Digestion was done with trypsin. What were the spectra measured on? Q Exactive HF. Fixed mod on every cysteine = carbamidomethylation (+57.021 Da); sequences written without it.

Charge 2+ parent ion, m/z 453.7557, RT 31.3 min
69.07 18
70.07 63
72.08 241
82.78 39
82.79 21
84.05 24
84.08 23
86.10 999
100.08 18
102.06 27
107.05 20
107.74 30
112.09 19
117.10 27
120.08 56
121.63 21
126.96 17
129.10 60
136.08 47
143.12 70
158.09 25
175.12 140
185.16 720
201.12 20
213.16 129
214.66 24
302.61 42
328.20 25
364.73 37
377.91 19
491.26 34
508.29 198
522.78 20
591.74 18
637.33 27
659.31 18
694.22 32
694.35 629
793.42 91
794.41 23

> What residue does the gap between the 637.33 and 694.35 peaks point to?
Between the peaks lies a gap of 57.02, matching glycine (G), for which the residue mass is 57.02.

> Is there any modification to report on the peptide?
No, nothing to report.

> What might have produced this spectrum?
IVGEYGLR
Conf.: 99%
Other possibilities: none

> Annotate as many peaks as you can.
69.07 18 unassigned
70.07 63 unassigned
72.08 241 imm. V
82.78 39 unassigned
82.79 21 unassigned
84.05 24 imm. E-H2O
84.08 23 unassigned
86.10 999 imm. L/I
100.08 18 unassigned
102.06 27 imm. E
107.05 20 unassigned
107.74 30 unassigned
112.09 19 imm. R-NH3
117.10 27 unassigned
120.08 56 unassigned
121.63 21 unassigned
126.96 17 unassigned
129.10 60 unassigned
136.08 47 imm. Y
143.12 70 unassigned
158.09 25 y1-NH3
175.12 140 y1
185.16 720 a2
201.12 20 unassigned
213.16 129 b2
214.66 24 unassigned
302.61 42 unassigned
328.20 25 y3-NH3
364.73 37 unassigned
377.91 19 unassigned
491.26 34 y4-NH3
508.29 198 y4
522.78 20 unassigned
591.74 18 unassigned
637.33 27 y5
659.31 18 unassigned
694.22 32 unassigned
694.35 629 y6
793.42 91 y7
794.41 23 unassigned

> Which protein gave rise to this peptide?
Uncharacterized protein (ASPBRDRAFT_37783, A0A1L9UUU8), residues 30 to 37.

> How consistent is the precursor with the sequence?
Calculated m/z 453.7558 implies an error of -0.2 ppm.

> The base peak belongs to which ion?
The ion at m/z 86.10 is imm. L/I, corresponding to the immonium ion of leucine or isoleucine.

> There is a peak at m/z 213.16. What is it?
That peak, m/z 213.16, is b2: the first 2 residues (IV), charge 1+.